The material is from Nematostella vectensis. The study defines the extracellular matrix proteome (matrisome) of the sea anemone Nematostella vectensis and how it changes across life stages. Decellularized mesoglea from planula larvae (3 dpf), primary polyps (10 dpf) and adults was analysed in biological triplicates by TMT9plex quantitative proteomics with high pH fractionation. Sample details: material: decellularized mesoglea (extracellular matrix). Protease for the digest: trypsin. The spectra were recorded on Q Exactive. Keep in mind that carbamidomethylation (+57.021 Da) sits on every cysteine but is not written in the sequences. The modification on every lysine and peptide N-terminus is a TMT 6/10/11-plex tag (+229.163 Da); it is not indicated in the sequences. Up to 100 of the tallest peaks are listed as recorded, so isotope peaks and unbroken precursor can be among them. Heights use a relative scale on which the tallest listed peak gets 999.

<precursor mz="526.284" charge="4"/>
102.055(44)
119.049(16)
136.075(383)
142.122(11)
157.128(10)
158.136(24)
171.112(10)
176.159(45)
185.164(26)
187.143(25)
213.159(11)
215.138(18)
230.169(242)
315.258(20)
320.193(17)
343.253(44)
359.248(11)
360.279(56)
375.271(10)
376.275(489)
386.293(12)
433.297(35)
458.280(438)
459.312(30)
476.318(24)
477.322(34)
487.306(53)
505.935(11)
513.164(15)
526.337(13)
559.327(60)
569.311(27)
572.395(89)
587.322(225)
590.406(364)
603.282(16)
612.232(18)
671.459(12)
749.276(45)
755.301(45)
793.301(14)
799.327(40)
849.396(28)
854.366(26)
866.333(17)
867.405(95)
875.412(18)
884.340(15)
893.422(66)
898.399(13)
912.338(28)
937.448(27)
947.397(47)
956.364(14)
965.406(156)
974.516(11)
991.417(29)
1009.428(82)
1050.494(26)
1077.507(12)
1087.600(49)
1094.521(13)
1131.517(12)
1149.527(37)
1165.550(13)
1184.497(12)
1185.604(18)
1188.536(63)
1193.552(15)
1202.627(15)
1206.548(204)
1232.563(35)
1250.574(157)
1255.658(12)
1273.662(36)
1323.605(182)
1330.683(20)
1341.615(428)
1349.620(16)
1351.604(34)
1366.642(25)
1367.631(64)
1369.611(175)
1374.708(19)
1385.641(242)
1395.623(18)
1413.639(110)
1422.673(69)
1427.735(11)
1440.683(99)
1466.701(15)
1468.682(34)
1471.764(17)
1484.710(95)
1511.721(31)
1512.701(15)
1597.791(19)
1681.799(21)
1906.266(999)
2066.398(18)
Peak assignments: 376.275 y1, 477.322 y2, 590.406 y3, 343.253 b1, 458.280 b2, 587.322 b3, 1009.428 b7, 1193.552 b9, 1250.574 b10, 1413.639 b11, 1512.701 b12, 359.248 y1-NH3, 459.312 y2-H2O, 572.395 y3-H2O, 671.459 y4-H2O, 569.311 b3-H2O, 991.417 b7-H2O, 1232.563 b10-H2O, 1395.623 b11-H2O, 315.258 a1, 559.327 a3, 1165.550 a9, 1385.641 a11, 1484.710 a12, 102.055 immonium E, 136.075 immonium Y, 230.169 intact tag
Suggested sequence: LDEPTADIAGYVLTK with a calcium ion in place of two protons (+37.947 Da) (unlocalised) [high, 90%]
From protein: Uncharacterized protein (NEMVEDRAFT_v1g233699, A7SXL2); Species: Nematostella vectensis; Neutral mass: 2101.107 Da